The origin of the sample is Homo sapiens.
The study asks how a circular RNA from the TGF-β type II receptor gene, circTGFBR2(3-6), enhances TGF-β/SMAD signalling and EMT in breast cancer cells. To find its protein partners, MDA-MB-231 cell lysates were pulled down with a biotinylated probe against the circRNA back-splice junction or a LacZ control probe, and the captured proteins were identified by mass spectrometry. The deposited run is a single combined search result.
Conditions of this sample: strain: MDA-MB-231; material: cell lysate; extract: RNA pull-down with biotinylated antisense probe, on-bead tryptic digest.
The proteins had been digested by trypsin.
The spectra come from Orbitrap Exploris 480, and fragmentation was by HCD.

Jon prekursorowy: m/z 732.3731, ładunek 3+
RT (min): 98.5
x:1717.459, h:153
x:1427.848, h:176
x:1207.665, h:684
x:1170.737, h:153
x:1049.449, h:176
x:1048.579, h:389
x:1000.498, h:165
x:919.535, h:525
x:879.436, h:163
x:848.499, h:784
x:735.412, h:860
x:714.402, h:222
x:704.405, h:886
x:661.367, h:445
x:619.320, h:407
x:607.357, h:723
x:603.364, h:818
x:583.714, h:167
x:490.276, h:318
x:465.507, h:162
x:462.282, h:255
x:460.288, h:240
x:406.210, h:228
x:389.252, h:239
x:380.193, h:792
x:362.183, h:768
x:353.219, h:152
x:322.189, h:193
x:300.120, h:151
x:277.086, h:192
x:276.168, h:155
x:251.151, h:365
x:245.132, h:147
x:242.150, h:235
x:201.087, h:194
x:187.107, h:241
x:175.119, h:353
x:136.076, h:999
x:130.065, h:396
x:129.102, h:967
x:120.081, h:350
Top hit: EALKLDDSQM[Oxidation]EALQFALTR - 99%
Modifications: oxidation on M10
Calculated monoisotopic mass: 2194.0940 Da
Bonds covered: 11 of 18
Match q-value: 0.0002
Protein match: NFX1-type zinc finger-containing protein 1 (ZNFX1, Q9P2E3)
Residues: 594-612
Species: Homo sapiens
Observed mass: 2194.097 Da
Interpreted peaks: F immonium 120.08 | y1 175.12 | b2 201.09 | y2 276.17 | y3 389.25 | y4 460.29 | y5 607.36 | y6 735.41 | y7 848.50 | y8 919.54 | b9 1000.50 | y9 1048.58